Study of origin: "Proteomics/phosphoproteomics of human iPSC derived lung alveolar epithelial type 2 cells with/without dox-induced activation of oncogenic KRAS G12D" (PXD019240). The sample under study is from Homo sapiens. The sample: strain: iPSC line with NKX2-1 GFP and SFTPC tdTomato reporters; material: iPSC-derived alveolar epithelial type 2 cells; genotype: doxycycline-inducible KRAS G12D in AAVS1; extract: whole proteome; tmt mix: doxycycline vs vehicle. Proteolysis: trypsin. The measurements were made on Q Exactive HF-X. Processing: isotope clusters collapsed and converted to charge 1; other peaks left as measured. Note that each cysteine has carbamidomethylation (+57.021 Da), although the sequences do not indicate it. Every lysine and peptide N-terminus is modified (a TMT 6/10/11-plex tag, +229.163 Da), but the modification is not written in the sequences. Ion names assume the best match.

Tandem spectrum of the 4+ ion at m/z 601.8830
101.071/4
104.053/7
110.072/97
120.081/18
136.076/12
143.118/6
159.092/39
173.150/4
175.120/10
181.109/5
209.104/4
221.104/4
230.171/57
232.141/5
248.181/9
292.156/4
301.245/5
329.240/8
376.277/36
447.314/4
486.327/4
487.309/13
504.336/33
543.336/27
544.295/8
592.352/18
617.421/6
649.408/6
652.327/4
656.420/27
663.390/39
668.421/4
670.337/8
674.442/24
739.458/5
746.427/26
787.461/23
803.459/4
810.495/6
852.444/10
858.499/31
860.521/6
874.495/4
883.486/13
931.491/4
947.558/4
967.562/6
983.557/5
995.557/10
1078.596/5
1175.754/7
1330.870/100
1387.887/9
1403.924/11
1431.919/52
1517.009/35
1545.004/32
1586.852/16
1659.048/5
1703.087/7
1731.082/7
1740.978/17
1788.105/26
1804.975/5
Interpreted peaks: 101.071 is Q immonium | 159.092 is W immonium | 230.171 is cleaved tag | 376.277 is y1 | 486.327 is y2-H2O | 487.309 is y6^2 | 504.336 is y2 | 617.421 is y3 | 674.442 is y4 | 860.521 is y5 | 1330.870 is b6 | 1403.924 is a7 | 1431.919 is b7 | 1517.009 is a8 | 1545.004 is b8 | 1703.087 is a9 | 1731.082 is b9 | 1788.105 is b10
Shortlist:
* LKKSADTLWGIQK | almost certain
Mass error: +0.2 ppm | Bond coverage: 7 of 12 | Source protein: L-lactate dehydrogenase A chain (LDHA, P00338) | Organism: Homo sapiens | Order not fixed by the main ion series: L1-D6